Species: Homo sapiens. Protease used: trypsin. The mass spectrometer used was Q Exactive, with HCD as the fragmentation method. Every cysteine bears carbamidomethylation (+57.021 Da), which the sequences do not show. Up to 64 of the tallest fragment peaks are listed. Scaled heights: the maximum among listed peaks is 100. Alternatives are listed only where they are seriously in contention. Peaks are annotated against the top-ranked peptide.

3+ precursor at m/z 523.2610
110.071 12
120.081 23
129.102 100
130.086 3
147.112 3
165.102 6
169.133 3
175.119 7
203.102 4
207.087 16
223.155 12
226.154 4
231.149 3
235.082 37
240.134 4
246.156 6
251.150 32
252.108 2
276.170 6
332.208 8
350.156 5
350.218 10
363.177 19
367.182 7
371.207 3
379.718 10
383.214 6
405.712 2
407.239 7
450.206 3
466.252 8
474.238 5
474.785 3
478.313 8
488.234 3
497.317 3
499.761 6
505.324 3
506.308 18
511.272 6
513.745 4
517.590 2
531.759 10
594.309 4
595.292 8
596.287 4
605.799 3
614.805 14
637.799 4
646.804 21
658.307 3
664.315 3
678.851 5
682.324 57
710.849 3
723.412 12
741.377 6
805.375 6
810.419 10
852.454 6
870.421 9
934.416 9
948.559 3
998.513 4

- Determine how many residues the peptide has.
  Length: 12 residues.

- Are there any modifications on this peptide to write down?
  Yes, specifically oxidation on M8.

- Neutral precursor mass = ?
  First m/z − 1.00728, then × 3: 1566.761 Da.

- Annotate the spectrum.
  110.07 Imm-H; 120.08 Imm-F; 175.12 y1; 246.16 y2; 276.17 b2; 383.21 y3; 474.24 y11+++; 499.76 y8-CH4SO++; 511.27 y4; 531.76 y8++; 594.31 y5-CH4SO; 596.29 y9++; 614.81 y10-CH4SO++; 637.80 y10-H2O++; 646.80 y10++; 658.31 y5; 678.85 y11-CH4SO++; 710.85 y11++; 741.38 y6-CH4SO; 805.38 y6; 870.42 y7-CH4SO; 934.42 y7; 998.51 y8-CH4SO

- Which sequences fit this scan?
    FKTEKEFM(ox)QHAR [confident, 99%]